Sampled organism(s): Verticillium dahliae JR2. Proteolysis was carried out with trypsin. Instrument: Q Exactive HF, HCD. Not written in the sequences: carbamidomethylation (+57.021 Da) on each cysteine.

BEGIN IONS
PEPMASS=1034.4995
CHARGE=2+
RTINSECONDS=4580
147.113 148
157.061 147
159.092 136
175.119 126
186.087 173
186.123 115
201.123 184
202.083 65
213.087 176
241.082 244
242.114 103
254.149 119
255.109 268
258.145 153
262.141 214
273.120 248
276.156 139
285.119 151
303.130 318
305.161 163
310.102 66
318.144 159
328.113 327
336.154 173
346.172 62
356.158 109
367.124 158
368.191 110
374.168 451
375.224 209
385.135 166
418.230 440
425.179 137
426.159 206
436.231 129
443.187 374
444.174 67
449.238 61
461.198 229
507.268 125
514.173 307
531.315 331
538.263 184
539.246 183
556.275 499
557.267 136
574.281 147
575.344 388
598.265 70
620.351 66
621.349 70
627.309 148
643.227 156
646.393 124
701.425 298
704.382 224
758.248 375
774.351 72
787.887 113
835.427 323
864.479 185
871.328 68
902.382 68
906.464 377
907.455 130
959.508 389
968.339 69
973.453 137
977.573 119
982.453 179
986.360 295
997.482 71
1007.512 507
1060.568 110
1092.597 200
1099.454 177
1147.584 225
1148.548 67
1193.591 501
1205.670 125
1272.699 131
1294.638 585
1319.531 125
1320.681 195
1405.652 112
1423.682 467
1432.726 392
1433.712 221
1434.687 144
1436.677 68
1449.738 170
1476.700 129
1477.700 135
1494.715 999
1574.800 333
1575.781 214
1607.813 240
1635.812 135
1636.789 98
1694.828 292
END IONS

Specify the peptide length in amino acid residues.
Residue count: 19.

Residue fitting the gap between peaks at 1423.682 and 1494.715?
The gap comes to 71.033. The residue that fits is alanine (A), residue mass 71.037.

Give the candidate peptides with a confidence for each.
TSNASIAETWTAMESLVEK
Posterior probability: 0.99

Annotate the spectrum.
| m/z | ion |
|---|---|
| 147.11 | y1 |
| 159.09 | Imm-W |
| 186.09 | int(NA) |
| 201.12 | int(SI) |
| 202.08 | int(SN) |
| 255.11 | int(SNA-H2O) |
| 258.15 | y2-H2O |
| 273.12 | int(SNA) |
| 276.16 | y2 |
| 285.12 | b3-H2O |
| 303.13 | b3 |
| 346.17 | a4 |
| 356.16 | b4-H2O |
| 374.17 | b4 |
| 375.22 | y3 |
| 443.19 | b5-H2O |
| 444.17 | b5-NH3 |
| 461.20 | b5 |
| 556.28 | b6-H2O |
| 557.27 | b6-NH3 |
| 574.28 | b6 |
| 575.34 | y5 |
| 627.31 | b7-H2O |
| 704.38 | y6 |
| 774.35 | b8 |
| 835.43 | y7 |
| 906.46 | y8 |
| 1007.51 | y9 |
| 1193.59 | y10 |
| 1294.64 | y11 |
| 1405.65 | y12-H2O |
| 1423.68 | y12 |
| 1476.70 | y13-H2O |
| 1477.70 | y13-NH3 |
| 1494.72 | y13 |
| 1607.81 | y14 |
| 1694.83 | y15 |

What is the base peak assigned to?
Peak m/z 1494.715 -> y13: the last 13 residues (AETWTAMESLVEK), charge 1+.

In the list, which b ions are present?
b3, b4, b5, b6 and b8.

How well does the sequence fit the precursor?
Error in ppm: +0.7 (calculated m/z 1034.4988).